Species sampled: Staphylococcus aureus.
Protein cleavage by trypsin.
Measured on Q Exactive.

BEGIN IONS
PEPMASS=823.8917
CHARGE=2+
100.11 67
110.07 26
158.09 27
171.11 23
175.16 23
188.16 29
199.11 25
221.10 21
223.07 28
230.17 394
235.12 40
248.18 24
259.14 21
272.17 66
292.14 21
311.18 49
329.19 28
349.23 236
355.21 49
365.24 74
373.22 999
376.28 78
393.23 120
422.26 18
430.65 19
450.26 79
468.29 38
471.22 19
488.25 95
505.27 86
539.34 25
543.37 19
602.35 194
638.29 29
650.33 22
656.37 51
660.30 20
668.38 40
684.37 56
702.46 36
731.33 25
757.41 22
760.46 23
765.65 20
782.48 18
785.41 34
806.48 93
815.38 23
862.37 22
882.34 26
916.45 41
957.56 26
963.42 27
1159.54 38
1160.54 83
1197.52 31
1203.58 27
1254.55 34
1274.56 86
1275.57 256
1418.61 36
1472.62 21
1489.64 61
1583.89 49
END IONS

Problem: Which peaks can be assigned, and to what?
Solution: 373.22 y3+, 488.25 y4+, 660.30 y6+, 731.33 y7+, 862.37 y8+, 963.42 y9+, 1197.52 y11+, 1254.55 y12+, 393.23 b1+, 450.26 b2+, 684.37 b4+, 785.41 b5+, 916.45 b6+, 1159.54 b9+, 1274.56 b10+, 158.09 y1-NH3+, 259.14 y2-NH3+, 355.21 y3-H2O+, 471.22 y4-NH3+, 365.24 a1+, 422.26 a2+, 656.37 a4+, 815.38 precursor-NH3++, 171.11 internal PT-CO, 199.11 internal PT, 235.12 internal PH, 292.14 internal GPH, 110.07 imm(H), 230.17 whole tag

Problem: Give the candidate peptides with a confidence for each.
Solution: [+229.1629]-YGPHTMAGDDPTR, near certain

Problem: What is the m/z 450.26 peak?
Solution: The peak at m/z 450.26 is assigned to b2+, which represents the first 2 residues (YG), charge 1+.

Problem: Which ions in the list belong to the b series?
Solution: b1, b2, b4, b5, b6, b9 and b10.

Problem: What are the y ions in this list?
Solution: y3, y4, y6, y7, y8, y9, y11 and y12.

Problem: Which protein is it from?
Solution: Pyruvate dehydrogenase E1 component subunit alpha (pdhA, P60089), residues 270 to 282.